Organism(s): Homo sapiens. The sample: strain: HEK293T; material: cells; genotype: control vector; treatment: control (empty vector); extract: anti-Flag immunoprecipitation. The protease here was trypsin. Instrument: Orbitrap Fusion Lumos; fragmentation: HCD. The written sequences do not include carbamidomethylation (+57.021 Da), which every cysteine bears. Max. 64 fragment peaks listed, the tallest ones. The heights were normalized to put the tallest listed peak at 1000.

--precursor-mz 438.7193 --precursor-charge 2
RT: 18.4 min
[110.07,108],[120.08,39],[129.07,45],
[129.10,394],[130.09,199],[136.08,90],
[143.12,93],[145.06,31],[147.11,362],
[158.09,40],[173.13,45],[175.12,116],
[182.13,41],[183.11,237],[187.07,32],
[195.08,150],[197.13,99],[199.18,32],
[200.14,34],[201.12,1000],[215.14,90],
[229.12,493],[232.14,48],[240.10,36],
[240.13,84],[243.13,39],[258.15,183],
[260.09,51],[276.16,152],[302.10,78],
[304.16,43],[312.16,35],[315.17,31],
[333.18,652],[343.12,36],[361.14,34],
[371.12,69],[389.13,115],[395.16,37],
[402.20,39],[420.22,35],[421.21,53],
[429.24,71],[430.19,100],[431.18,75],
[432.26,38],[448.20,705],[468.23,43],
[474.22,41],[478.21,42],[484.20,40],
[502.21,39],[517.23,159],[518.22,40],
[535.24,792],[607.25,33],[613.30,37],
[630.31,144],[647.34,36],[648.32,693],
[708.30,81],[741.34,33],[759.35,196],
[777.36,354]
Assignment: ELSVDDAK 90%
Formula: C36H61N9O16
Explained intensity: 41%
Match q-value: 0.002
Source protein: Ryanodine receptor 2 (RYR2, Q92736)
Measured neutral mass: 875.424 Da
Peaks accounted for: 147.11 y_1 | 333.18 y_3 | 448.20 y_4 | 243.13 b_2 | 429.24 b_4 | 129.10 y_1-H2O | 130.09 y_1-NH3 | 200.14 y_2-H2O | 201.12 y_2-NH3 | 315.17 y_3-H2O | 430.19 y_4-H2O | 431.18 y_4-NH3 | 312.16 b_3-H2O | 215.14 a_2 | 302.10 int. DDA